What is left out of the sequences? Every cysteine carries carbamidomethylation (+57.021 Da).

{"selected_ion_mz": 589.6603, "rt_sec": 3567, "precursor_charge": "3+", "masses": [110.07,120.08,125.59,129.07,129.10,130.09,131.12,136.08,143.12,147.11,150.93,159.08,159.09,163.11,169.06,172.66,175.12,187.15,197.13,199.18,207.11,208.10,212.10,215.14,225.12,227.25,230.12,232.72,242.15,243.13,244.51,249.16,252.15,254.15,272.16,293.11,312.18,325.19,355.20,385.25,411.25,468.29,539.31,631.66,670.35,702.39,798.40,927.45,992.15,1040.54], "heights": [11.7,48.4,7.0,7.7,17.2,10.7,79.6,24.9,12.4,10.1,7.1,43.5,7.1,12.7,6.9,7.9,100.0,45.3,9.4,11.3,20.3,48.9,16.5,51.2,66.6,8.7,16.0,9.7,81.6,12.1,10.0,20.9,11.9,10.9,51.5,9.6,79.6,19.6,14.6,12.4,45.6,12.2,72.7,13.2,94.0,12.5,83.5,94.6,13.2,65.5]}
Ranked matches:
1. LQTLTGLLEQMQVHR, 99%
Mods: none
Bond coverage: 9 of 14
From protein: 5'-nucleotidase domain-containing protein 3 (NT5DC3, Q86UY8)
Observed mass: 1765.959 Da
Residues whose order the peaks leave open: L1-Q2, T3-L7
Ion assignments: y1 +R 175.12, y2 +H 312.18, y3 +V 411.25, y4 +Q 539.31, y5 +M 670.35, y6 +Q 798.40, y7 +E 927.45, y8 +L 1040.54, b2 +LQ 242.15, b2-17 225.12, b3-18 325.19, int. TG 159.08, int. TL-28 187.15, int. TL-18 197.13, int. QT-18 212.10, int. TL 215.14, int. QT 230.12, int. LE 243.13, int. LTG-18 254.15, int. LTG 272.16, int. LTGL 385.25, immonium H 110.07

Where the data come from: The sample originates from Homo sapiens. Tandem mass spectra were obtained by HCD.